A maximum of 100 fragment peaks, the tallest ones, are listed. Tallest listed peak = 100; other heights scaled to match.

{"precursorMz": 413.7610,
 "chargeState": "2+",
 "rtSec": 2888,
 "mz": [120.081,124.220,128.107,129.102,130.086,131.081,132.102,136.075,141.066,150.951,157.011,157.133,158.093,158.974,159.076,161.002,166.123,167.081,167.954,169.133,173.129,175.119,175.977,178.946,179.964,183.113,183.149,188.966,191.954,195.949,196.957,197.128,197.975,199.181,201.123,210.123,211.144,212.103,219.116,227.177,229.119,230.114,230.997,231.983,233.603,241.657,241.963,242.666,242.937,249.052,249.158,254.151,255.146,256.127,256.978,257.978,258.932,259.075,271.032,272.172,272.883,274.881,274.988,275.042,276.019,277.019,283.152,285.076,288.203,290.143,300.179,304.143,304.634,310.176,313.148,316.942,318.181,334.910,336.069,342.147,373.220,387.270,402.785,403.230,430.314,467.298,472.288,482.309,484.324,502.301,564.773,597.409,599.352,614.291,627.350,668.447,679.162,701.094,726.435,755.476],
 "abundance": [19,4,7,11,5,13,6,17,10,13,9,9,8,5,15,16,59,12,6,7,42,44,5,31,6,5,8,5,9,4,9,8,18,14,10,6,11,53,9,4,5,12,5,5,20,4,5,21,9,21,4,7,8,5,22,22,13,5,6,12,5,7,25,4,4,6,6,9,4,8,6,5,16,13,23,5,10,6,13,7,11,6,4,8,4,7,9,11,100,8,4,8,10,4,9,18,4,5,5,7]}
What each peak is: {"175.119": "y1", "387.270": "y3", "484.324": "y4", "242.666": "y4++", "597.409": "y5", "668.447": "y6", "755.476": "y7", "159.076": "b2", "230.114": "b3", "158.093": "y1-NH3", "467.298": "y4-NH3", "141.066": "b2-H2O", "212.103": "b3-H2O", "131.081": "a2"}
Match: ASALPLVR
Probability: 99%
PTMs: none
Precursor error: +0.3 ppm
Share of listed intensity explained: 27%
Protein: 25S rRNA (uridine-N(3))-methyltransferase BMT5-like domain-containing protein (PTSG_01172, F2U105)
Position in protein: 331-338
Order not shown by the fragments: L6-V7

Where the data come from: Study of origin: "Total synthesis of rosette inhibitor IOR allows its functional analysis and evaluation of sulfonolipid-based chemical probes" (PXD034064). Digestion: trypsin.